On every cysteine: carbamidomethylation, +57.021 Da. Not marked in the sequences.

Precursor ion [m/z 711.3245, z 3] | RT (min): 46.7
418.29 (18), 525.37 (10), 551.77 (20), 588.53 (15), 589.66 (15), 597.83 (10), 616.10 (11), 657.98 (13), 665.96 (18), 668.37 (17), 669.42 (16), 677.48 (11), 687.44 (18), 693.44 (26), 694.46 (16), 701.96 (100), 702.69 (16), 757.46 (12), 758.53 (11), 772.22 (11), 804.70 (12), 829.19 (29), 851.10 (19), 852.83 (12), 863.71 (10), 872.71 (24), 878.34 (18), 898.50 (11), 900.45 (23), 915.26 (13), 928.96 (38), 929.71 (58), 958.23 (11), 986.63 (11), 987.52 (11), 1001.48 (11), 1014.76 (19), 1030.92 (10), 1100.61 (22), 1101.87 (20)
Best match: AECAVGVAAAISSCGGPANIPC
Conf.: 85%
Other contenders: none in contention
Mods: only the fixed ones
Calculated monoisotopic mass: 2130.9496 Da
Mass error: +0.9 ppm
Bonds covered: 5 of 21
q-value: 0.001
Measured neutral mass: 2130.952 Da
Cleavage: one end was not made by the enzyme
Residues whose order the peaks leave open: A1-V7, I11-S12, S13-N19, P21-C22
Marked peaks:
418.29 18 n/a
525.37 10 n/a
551.77 20 n/a
588.53 15 n/a
589.66 15 n/a
597.83 10 n/a
616.10 11 n/a
657.98 13 n/a
665.96 18 n/a
668.37 17 n/a
669.42 16 n/a
677.48 11 n/a
687.44 18 b7
693.44 26 n/a
694.46 16 n/a
701.96 100 n/a
702.69 16 n/a
757.46 12 n/a
758.53 11 n/a
772.22 11 n/a
804.70 12 n/a
829.19 29 n/a
851.10 19 n/a
852.83 12 n/a
863.71 10 n/a
872.71 24 b19^2
878.34 18 n/a
898.50 11 n/a
900.45 23 b10
915.26 13 n/a
928.96 38 b20^2
929.71 58 n/a
958.23 11 n/a
986.63 11 n/a
987.52 11 n/a
1001.48 11 n/a
1014.76 19 n/a
1030.92 10 n/a
1100.61 22 b12
1101.87 20 n/a

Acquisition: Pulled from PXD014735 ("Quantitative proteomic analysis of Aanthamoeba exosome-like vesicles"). The sample is from Acanthamoeba castellanii. The study characterises extracellular vesicles released by the free-living amoeba Acanthamoeba castellanii and tests their effects on host cells. Vesicles purified from culture supernatant were profiled by label-free LC-MS/MS proteomics in a single run. Conditions of this sample: strain: ATCC 30010; material: extracellular vesicles from culture supernatant; medium: PYG medium (proteose peptone yeast extract glucose); extract: exosome-like vesicle protein, trypsin digest, desalted. Enzyme: trypsin. Data were collected with CID fragmentation on LTQ Orbitrap. Fragments were measured at unit resolution, so match them within 0.5 m/z.